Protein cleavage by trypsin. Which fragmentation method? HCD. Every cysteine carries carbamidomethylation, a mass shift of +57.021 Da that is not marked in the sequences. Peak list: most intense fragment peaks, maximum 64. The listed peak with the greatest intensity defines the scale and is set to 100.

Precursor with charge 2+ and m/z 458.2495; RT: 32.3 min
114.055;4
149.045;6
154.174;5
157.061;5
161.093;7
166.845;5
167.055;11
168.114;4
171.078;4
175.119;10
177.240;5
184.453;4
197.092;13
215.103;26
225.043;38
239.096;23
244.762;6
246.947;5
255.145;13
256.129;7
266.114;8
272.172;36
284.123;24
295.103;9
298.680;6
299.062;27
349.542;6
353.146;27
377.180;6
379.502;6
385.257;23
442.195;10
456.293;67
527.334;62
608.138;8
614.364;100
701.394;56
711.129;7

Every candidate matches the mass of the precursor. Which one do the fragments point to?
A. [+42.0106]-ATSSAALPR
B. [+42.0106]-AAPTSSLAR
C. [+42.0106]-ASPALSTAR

It is A, [+42.0106]-ATSSAALPR. In terms of matched b and y ions, the counts are 9 for A, 2 for B and 2 for C.

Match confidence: confident
Ions assigned: [(175.119, "y1"), (272.172, "y2"), (385.257, "y3"), (456.293, "y4"), (527.334, "y5"), (614.364, "y6"), (701.394, "y7"), (114.055, "b1"), (215.103, "b2"), (255.145, "y2-17"), (298.680, "y6-18^2+"), (197.092, "b2-18"), (284.123, "b3-18"), (442.195, "b5-18")]